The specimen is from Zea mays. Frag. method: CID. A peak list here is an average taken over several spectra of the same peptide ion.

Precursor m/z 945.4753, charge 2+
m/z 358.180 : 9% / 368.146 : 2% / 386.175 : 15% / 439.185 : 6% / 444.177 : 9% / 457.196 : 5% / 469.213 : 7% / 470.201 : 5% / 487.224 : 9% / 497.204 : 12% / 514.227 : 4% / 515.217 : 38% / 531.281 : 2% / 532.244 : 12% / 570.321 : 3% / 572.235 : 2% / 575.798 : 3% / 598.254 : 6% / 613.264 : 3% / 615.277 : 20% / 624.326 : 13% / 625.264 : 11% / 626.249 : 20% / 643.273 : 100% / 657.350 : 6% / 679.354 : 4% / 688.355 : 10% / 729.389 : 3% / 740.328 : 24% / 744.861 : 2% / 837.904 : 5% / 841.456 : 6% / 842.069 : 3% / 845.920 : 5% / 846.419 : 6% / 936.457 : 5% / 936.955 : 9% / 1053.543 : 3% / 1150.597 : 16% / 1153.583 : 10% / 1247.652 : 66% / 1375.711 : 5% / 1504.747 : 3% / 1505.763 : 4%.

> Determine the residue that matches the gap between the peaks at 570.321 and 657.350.
The match is serine (S): gap 87.029, residue mass 87.032.

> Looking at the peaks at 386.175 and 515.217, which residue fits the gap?
That is a gap of 129.042, so it matches glutamate (E) (residue mass 129.043).

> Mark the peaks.
* 358.180 = a4
* 386.175 = b4
* 444.177 = internal-WEQ
* 487.224 = a5
* 497.204 = b5-H2O
* 515.217 = b5
* 570.321 = y4
* 575.798 = y10++
* 615.277 = a6
* 624.326 = y11++
* 625.264 = b6-H2O
* 626.249 = b6-NH3
* 643.273 = b6
* 657.350 = y5
* 679.354 = y12-H2O++
* 688.355 = y12++
* 740.328 = b7
* 841.456 = y7
* 845.920 = y14++
* 846.419 = y14++ isotope
* 936.457 = precursor-H2O++
* 936.955 = precursor-NH3++
* 1053.543 = y9
* 1150.597 = y10
* 1247.652 = y11
* 1375.711 = y12
* 1504.747 = y13
* 1505.763 = y13 isotope

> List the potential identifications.
GAAWEQPPPDLASFLYK
Reliability: confident, 99%
Alternative assignments: none